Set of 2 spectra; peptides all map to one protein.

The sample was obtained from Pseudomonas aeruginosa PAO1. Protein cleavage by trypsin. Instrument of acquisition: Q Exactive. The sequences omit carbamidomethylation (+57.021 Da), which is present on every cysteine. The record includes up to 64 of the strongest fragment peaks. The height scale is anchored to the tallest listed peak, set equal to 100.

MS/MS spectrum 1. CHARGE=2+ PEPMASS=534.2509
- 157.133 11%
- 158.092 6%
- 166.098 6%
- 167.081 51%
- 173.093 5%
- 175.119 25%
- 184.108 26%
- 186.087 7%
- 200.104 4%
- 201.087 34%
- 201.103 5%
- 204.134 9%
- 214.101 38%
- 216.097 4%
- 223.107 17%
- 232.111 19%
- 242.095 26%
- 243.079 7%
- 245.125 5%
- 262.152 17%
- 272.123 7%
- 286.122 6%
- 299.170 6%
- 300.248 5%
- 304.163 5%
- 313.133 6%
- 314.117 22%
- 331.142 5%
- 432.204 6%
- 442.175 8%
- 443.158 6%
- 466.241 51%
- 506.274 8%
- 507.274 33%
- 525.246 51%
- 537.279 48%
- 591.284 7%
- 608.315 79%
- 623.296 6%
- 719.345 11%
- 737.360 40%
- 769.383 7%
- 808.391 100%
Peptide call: QMAEAAGFSR
Chance of being right: 99%
Interpreted peaks: y1-NH3 = 158.092 | int(AE-CO) = 173.093 | y1 = 175.119 | int(AAG) = 200.104 | int(AE) = 201.087 | a2 = 232.111 | b2-H2O = 242.095 | b2-NH3 = 243.079 | y2-NH3 = 245.125 | y2 = 262.152 | int(AEA) = 272.123 | b3-H2O = 313.133 | b3-NH3 = 314.117 | b3 = 331.142 | b4-H2O = 442.175 | b4-NH3 = 443.158 | y4 = 466.241 | precursor-H2O^2+ = 525.246 | y5 = 537.279 | y6-NH3 = 591.284 | y6 = 608.315 | y7-H2O = 719.345 | y7 = 737.360 | y8 = 808.391

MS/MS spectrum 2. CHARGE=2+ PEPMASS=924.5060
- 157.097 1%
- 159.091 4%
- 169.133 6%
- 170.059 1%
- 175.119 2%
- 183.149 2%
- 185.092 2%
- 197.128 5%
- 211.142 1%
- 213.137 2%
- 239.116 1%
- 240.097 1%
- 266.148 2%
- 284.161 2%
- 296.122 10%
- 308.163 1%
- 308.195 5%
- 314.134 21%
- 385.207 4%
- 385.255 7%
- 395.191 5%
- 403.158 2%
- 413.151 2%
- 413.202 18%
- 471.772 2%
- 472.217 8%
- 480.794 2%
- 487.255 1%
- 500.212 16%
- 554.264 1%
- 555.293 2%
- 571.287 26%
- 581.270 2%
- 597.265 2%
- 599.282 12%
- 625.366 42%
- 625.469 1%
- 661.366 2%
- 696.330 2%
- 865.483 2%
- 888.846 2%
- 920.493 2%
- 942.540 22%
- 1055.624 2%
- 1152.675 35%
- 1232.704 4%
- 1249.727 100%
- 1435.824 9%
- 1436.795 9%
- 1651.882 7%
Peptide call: VPSEWPPLPALFELRP
Chance of being right: 99%
Interpreted peaks: int(PS-CO) = 157.097 | W immonium = 159.091 | a2 = 169.133 | int(PL-CO) = 183.149 | int(PS) = 185.092 | b2 = 197.128 | int(PL) = 211.142 | b3-H2O = 266.148 | b3 = 284.161 | int(PSE-H2O) = 296.122 | int(PPL) = 308.195 | int(PSE) = 314.134 | a4 = 385.207 | y3 = 385.255 | b4-H2O = 395.191 | int(SEW) = 403.158 | b4 = 413.202 | y8^2+ = 471.772 | int(PSEW) = 500.212 | a5 = 571.287 | b5-H2O = 581.270 | int(PSEWP) = 597.265 | b5 = 599.282 | y11^2+ = 625.366 | y5 = 661.366 | b6 = 696.330 | y8 = 942.540 | y9 = 1055.624 | y10 = 1152.675 | y11-NH3 = 1232.704 | y11 = 1249.727 | y14 = 1651.882

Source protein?
Uncharacterized protein (PA3515, Q9HY94).

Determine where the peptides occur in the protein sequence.
QMAEAAGFSR (329-338), VPSEWPPLPALFELRP (342-357).

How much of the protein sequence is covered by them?
Coverage = 26/357 residues = 7%.